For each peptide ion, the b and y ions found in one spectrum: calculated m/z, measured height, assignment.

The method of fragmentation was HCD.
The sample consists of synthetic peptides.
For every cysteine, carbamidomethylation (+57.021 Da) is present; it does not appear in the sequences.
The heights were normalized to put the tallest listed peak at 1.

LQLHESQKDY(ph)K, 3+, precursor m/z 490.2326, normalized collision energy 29
<pre>
(147.113) 0.06 <y1>
(242.150) 0.34 <b2>
(317.136) 0.01 <y4 2+>
(355.234) 0.02 <b3>
(390.142) 0.47 <y2>
(424.681) 0.06 <y6 2+>
(489.202) 0.05 <y7 2+>
(505.169) 0.15 <y3>
(540.278) 0.12 <b9 2+>
(557.732) 0.52 <y8 2+>
(614.274) 1.00 <y9 2+>
(621.336) 0.01 <b5>
(633.264) 0.09 <y4>
(661.792) 0.01 <b10 2+>
(678.303) 0.11 <y10 2+>
(708.367) 0.01 <b6>
(836.426) 0.01 <b7>
(848.355) 0.12 <y6>
(977.398) 0.12 <y7>
(1114.456) 0.01 <y8>
</pre>

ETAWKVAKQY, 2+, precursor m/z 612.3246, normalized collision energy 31
<pre>
(182.081) 0.19 <y1>
(231.098) 0.44 <b2>
(302.135) 0.69 <b3>
(310.140) 0.69 <y2>
(438.235) 0.50 <y3>
(457.758) 0.12 <b8 2+>
(461.761) 0.19 <y7 2+>
(488.214) 0.31 <b4>
(497.279) 0.50 <y8 2+>
(509.272) 0.38 <y4>
(521.788) 0.88 <b9 2+>
(547.803) 0.56 <y9 2+>
(608.340) 0.44 <y5>
(715.377) 0.56 <b6>
(736.435) 1.00 <y6>
(786.414) 0.56 <b7>
(914.509) 0.56 <b8>
(922.515) 0.62 <y7>
(993.552) 0.56 <y8>
</pre>

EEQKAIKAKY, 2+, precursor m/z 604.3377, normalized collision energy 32
<pre>
(182.081) 0.20 <y1>
(259.092) 0.23 <b2>
(310.176) 0.77 <y2>
(381.213) 0.39 <y3>
(387.151) 0.17 <b3>
(475.295) 0.22 <y8 2+>
(509.308) 0.50 <y4>
(513.801) 1.00 <b9 2+>
(515.246) 0.15 <b4>
(539.816) 0.16 <y9 2+>
(586.283) 0.33 <b5>
(622.392) 0.40 <y5>
(693.429) 0.75 <y6>
(699.367) 0.29 <b6>
(821.524) 0.30 <y7>
(898.499) 0.36 <b8>
</pre>

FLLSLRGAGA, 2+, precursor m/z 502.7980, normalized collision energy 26
<pre>
(147.076) 0.03 <y2>
(261.160) 0.39 <b2>
(372.722) 0.06 <y8 2+>
(374.244) 0.04 <b3>
(429.264) 0.01 <y9 2+>
(431.236) 0.03 <y5>
(461.276) 0.01 <b4>
(544.320) 0.08 <y6>
(631.352) 0.44 <y7>
(730.461) 0.02 <b6>
(744.436) 1.00 <y8>
(857.520) 0.08 <y9>
(858.520) 0.06 <b8>
</pre>

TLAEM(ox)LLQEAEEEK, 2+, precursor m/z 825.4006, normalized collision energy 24
<pre>
(147.113) 0.25 <y1>
(215.139) 0.90 <b2>
(276.155) 0.15 <y2>
(286.176) 0.31 <b3>
(405.198) 0.25 <y3>
(415.219) 0.25 <b4>
(534.241) 0.29 <y4>
(562.254) 0.15 <b5>
(605.278) 0.37 <y5>
(618.295) 0.08 <y10 2+>
(675.338) 0.25 <b6>
(682.816) 0.17 <y11 2+>
(718.335) 0.55 <y12 2+>
(734.320) 0.50 <y6>
(774.877) 0.08 <y13 2+>
(788.422) 0.20 <b7>
(862.379) 0.99 <y7>
(975.463) 1.00 <y8>
(1045.523) 0.07 <b9>
(1088.547) 0.47 <y9>
(1116.561) 0.09 <b10>
(1235.582) 0.36 <y10>
(1364.625) 0.27 <y11>
(1435.662) 0.49 <y12>
</pre>

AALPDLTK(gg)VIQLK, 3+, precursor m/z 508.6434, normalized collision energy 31
<pre>
(143.081) 0.13 <b2>
(147.113) 0.07 <y1>
(256.166) 0.06 <b3>
(260.197) 0.08 <y2>
(388.255) 0.07 <y3>
(421.777) 0.03 <y6 2+>
(472.300) 0.03 <y7 2+>
(501.340) 0.12 <y4>
(528.842) 0.03 <y8 2+>
(586.356) 0.03 <y9 2+>
(600.408) 0.12 <y5>
(634.882) 1.00 <y10 2+>
(691.424) 0.22 <y11 2+>
(842.546) 0.06 <y6>
(943.594) 0.08 <y7>
(1056.678) 0.05 <y8>
(1171.704) 0.03 <y9>
(1268.757) 0.01 <y10>
</pre>

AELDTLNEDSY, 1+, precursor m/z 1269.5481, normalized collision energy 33
<pre>
(182.081) 0.13 <y1>
(201.087) 1.00 <b2>
(269.113) 0.15 <y2>
(314.171) 0.54 <b3>
(384.140) 0.05 <y3>
(429.198) 0.50 <b4>
(513.183) 0.04 <y4>
(530.246) 0.84 <b5>
(643.330) 0.20 <b6>
(757.373) 0.06 <b7>
(841.357) 0.02 <y7>
(886.415) 0.12 <b8>
(1001.442) 0.01 <b9>
</pre>

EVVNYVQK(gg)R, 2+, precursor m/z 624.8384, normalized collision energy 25
<pre>
(175.119) 0.19 <y1>
(229.118) 0.51 <b2>
(328.187) 0.17 <b3>
(404.227) 0.04 <y5 2+>
(417.257) 0.16 <y2>
(442.230) 0.10 <b4>
(461.249) 0.24 <y6 2+>
(510.783) 0.77 <y7 2+>
(545.315) 0.57 <y3>
(560.317) 0.06 <y8 2+>
(605.293) 0.19 <b5>
(644.384) 0.79 <y4>
(704.361) 0.08 <b6>
(807.447) 0.57 <y5>
(832.420) 0.02 <b7>
(921.490) 1.00 <y6>
(1020.559) 0.49 <y7>
(1074.558) 0.04 <b8>
</pre>

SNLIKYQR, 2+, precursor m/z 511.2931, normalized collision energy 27
<pre>
(202.082) 0.80 <b2>
(315.166) 0.90 <b3>
(410.756) 0.40 <y6 2+>
(428.250) 0.10 <b4>
(466.241) 0.60 <y3>
(467.777) 0.20 <y7 2+>
(594.336) 1.00 <y4>
(707.420) 0.80 <y5>
(820.504) 0.30 <y6>
</pre>

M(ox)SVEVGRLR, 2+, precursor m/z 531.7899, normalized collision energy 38
<pre>
(175.119) 1.00 <y1>
(235.075) 0.28 <b2>
(251.166) 0.05 <y4 2+>
(288.203) 0.21 <y2>
(300.701) 0.65 <y5 2+>
(334.143) 0.16 <b3>
(365.222) 0.13 <y6 2+>
(414.756) 0.41 <y7 2+>
(458.272) 0.76 <y8 2+>
(463.186) 0.05 <b4>
(501.326) 0.28 <y4>
(600.394) 0.31 <y5>
(729.437) 0.45 <y6>
(775.377) 0.03 <b7>
(828.505) 0.23 <y7>
(888.461) 0.04 <b8>
(915.537) 0.10 <y8>
</pre>

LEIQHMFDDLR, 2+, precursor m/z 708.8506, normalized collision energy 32
<pre>
(175.119) 0.09 <y1>
(243.134) 0.48 <b2>
(288.203) 1.00 <y2>
(356.218) 0.08 <b3>
(403.230) 0.13 <y3>
(467.216) 0.23 <y7 2+>
(484.277) 0.03 <b4>
(518.257) 0.06 <y4>
(531.245) 0.04 <y8 2+>
(587.787) 0.18 <y9 2+>
(621.336) 0.10 <b5>
(652.309) 0.07 <y10 2+>
(665.325) 0.23 <y5>
(752.376) 0.09 <b6>
(796.366) 0.39 <y6>
(899.444) 0.02 <b7>
(933.425) 0.54 <y7>
(1014.471) 0.03 <b8>
(1061.483) 0.17 <y8>
(1129.498) 0.16 <b9>
(1174.567) 0.09 <y9>
</pre>